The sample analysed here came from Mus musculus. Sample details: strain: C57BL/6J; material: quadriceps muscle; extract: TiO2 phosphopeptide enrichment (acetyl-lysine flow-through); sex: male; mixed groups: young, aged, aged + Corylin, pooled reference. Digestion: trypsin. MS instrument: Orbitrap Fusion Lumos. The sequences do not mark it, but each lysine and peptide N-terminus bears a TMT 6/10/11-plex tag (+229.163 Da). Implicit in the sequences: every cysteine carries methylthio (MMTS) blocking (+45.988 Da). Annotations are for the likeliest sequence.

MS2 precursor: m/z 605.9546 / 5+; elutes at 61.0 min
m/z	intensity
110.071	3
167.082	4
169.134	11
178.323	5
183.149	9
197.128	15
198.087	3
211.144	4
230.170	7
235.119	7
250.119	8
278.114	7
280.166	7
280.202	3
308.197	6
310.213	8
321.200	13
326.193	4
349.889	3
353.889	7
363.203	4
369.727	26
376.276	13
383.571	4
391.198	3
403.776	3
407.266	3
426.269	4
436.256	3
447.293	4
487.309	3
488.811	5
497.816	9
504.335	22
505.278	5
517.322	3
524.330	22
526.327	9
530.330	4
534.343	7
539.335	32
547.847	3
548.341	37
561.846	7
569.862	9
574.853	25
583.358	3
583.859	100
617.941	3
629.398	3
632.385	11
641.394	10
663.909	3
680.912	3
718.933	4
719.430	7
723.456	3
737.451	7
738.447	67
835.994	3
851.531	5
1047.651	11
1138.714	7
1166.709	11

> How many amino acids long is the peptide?
Length: 23 residues.

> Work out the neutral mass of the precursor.
A neutral mass of 3024.737 Da follows from (m/z − 1.00728) × 5.

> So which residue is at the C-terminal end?
Lysine [K].

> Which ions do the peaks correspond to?
  376.276 y1+ +K
  504.335 y2+ +Q
  641.394 y3+ +H
  321.200 y3++
  738.447 y4+ +P
  369.727 y4++
  851.531 y5+ +I
  426.269 y5++
  1047.651 y7+ +PV
  524.330 y7++
  349.889 y7+++
  629.398 y9++ +PL
  403.776 b5++
  447.293 b6++ +S
  497.816 b7++ +T
  548.341 b8++ +T
  1166.709 b9+ +A
  583.859 b9++
  632.385 b10++ +P
  680.912 b11++ +P
  737.451 b12++ +I
  487.309 y2-NH3+
  663.909 y10-H3PO4++
  488.811 b7-H2O++
  539.335 b8-H2O++
  574.853 b9-H2O++
  835.994 b14-H3PO4++
  1138.714 a9+
  169.134 int. PV-CO
  183.149 int. PI-CO
  197.128 int. PV
  211.144 int. PI
  235.119 int. PH
  308.197 int. PIP
  310.213 int. LPV
  407.266 int. PLPV
  436.256 int. PPIQ
  110.071 Imm-H
  230.170 whole tag

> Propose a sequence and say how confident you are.
RPIPISTTAPPIQS[Phospho]PLPVIPHQK
Assignment confidence: 0.98

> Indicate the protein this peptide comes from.
LIM domain-binding protein 3 (Ldb3, Q9JKS4), residues 85 to 107.